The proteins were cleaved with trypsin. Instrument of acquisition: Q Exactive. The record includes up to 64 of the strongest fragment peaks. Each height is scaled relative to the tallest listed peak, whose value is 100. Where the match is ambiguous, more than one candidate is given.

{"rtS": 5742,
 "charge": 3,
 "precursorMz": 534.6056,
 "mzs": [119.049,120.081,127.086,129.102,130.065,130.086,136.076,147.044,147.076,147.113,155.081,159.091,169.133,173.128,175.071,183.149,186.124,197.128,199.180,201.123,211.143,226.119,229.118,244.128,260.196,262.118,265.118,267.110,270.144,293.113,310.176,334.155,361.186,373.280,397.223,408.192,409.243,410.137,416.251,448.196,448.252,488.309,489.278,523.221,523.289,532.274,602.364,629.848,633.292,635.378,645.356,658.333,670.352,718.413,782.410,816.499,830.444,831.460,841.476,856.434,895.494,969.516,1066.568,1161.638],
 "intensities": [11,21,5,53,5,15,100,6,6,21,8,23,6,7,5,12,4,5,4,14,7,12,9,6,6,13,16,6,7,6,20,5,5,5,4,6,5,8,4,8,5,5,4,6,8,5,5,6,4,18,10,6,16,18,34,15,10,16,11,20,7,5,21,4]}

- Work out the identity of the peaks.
  immonium Y	136.076
y1-H2O+	129.102
immonium W	159.091
immonium F	120.081
y1+	147.113
y8+	1066.568
y2+	310.176
y6+	856.434
y5+	670.352
a2+	265.118
y1-NH3+	130.086
internal FN	262.118
internal PI-CO	183.149
internal WFN	448.196
y4+	523.289
internal PI	211.143
internal PIWFN	658.333
b2+	293.113
y2-NH3++	147.076
internal DK	244.128
internal FNV	361.186
y3+	409.243
y7+	969.516
internal WF	334.155
internal PIW	397.223
b5+	633.292

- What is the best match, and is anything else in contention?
  YEDKPIWFNVYK
ID confidence: almost certain, 99%

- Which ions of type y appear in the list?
  y1, y2, y3, y4, y5, y6, y7 and y8.

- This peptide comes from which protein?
  Small ribosomal subunit protein mS23 (MEDL_49869, A0A8S3U4E8), residues 27 to 38.

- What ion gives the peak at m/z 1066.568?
  m/z 1066.568 = y8+; the last 8 residues (PIWFNVYK), charge 1+.

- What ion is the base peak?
  What appears at m/z 136.076 is immonium Y, namely the immonium ion of tyrosine.